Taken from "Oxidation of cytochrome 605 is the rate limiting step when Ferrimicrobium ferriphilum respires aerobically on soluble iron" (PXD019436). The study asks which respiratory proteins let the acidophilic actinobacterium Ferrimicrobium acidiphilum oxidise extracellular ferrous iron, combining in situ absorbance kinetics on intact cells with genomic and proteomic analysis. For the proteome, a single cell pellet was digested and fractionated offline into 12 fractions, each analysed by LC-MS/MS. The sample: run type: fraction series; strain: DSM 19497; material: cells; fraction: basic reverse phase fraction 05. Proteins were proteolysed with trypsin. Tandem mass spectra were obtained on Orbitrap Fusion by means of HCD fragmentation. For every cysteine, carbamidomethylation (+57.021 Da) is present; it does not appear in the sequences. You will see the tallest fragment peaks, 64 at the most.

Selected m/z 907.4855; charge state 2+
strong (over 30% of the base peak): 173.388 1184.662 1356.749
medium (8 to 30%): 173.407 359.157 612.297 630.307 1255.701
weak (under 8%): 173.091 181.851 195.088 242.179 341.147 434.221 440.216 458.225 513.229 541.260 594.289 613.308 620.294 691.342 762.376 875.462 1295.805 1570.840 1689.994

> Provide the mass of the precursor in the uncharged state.
Result 1812.956 Da; calc: (m/z − 1.00728) × 2.

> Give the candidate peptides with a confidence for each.
TAADVTAPVLLAAWAMGR - 0.99

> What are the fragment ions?
  173.091 b2
  341.147 b4-18
  359.157 b4
  434.221 y4
  440.216 b5-18
  458.225 b5
  541.260 b6-18
  612.297 b7-18
  620.294 y5
  630.307 b7
  691.342 y6
  762.376 y7
  875.462 y8
  1184.662 y11
  1255.701 y12
  1356.749 y13
  1570.840 y15

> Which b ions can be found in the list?
b2, b4, b5 and b7.

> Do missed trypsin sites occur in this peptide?
No, none.

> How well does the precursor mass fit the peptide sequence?
Theoretical m/z = 907.4851, thus error = +0.4 ppm.